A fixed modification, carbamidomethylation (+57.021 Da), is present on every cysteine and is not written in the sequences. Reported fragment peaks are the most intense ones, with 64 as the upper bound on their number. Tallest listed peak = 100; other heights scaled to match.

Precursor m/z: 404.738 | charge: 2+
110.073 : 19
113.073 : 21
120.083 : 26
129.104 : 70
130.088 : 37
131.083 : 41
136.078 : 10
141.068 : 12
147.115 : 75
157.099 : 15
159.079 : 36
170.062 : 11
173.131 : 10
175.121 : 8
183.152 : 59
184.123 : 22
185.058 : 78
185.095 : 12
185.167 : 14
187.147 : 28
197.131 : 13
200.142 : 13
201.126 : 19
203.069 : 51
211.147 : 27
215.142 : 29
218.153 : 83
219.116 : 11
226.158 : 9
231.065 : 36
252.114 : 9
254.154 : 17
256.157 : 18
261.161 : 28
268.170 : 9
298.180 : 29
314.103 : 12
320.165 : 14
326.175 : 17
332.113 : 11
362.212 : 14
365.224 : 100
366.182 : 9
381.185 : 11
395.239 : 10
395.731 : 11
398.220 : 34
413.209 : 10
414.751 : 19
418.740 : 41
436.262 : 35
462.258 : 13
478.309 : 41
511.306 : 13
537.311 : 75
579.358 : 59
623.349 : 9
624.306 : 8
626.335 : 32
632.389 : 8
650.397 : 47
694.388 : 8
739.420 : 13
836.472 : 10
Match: GTLTAFAK - 0.99
PTMs: none | Molecular formula: C37H61N9O11 | Theoretical neutral mass: 807.4491 Da | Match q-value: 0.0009 | Species: Brochothrix thermosphacta | Neutral mass: 807.461 Da | Order taken from the database: G1-T2
Fragment annotation: 147.115: y1; 218.153: y2; 365.224: y3; 436.262: y4; 537.311: y5; 650.397: y6; 159.079: b2; 129.104: y1-H2O; 130.088: y1-NH3; 200.142: y2-H2O; 201.126: y2-NH3; 632.389: y6-H2O; 141.068: b2-H2O; 254.154: b3-H2O; 131.083: a2; 395.731: precursor-H2O(2+); 320.165: internal TAF; 120.083: imm(F)

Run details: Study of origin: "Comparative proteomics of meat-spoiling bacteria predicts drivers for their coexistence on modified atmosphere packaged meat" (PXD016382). Sample details: material: bacterial cells; medium: meat simulation medium; time: exponential growth phase. Peptides were produced with trypsin as the protease. Instrument and fragmentation method: Q Exactive HF-X, HCD.